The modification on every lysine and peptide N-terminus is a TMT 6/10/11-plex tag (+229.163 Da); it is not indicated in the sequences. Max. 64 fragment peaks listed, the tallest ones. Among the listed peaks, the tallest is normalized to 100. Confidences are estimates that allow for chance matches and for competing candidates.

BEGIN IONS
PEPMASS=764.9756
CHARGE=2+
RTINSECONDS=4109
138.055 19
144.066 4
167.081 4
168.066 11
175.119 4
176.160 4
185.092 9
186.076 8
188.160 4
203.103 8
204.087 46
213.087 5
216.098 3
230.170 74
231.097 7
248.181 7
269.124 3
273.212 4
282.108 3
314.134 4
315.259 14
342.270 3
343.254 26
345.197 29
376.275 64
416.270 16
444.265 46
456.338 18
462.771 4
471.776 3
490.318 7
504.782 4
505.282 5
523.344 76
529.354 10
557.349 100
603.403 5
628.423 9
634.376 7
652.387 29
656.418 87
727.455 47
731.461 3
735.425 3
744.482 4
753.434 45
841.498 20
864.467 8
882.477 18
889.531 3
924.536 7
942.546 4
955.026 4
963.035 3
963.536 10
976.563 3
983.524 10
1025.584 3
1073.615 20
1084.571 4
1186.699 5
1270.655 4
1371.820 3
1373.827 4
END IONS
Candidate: ILPSGTQLNK
Probability: 99%
Molecular formula: C63[13C]8H123N15[15N]2O19 | Precursor mass error: -1.6 ppm | Backbone bonds with an ion: 8 of 9 | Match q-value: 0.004 | Neutral mass: 1527.937 Da | Order not fixed by the main ion series: G5-T6
Ions assigned: 230.17 is tag ion, 315.26 is a1, 343.25 is b1, 376.28 is y1, 456.34 is b2, 490.32 is y2, 603.40 is y3, 731.46 is y4, 889.53 is y6, 976.56 is y7, 1073.62 is y8, 1186.70 is y9

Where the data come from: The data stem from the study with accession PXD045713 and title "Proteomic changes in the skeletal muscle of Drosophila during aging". Sample from Drosophila melanogaster. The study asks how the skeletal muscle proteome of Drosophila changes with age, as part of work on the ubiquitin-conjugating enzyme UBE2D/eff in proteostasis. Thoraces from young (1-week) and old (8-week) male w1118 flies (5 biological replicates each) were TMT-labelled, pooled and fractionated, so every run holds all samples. Experimental condition: run type: fraction series; strain: w1118; material: thorax (skeletal muscle), male; mixed conditions: age 1 week and 8 weeks; fraction: 9. The peptides result from digestion with trypsin. Instrument: Orbitrap Fusion (fragmentation by HCD).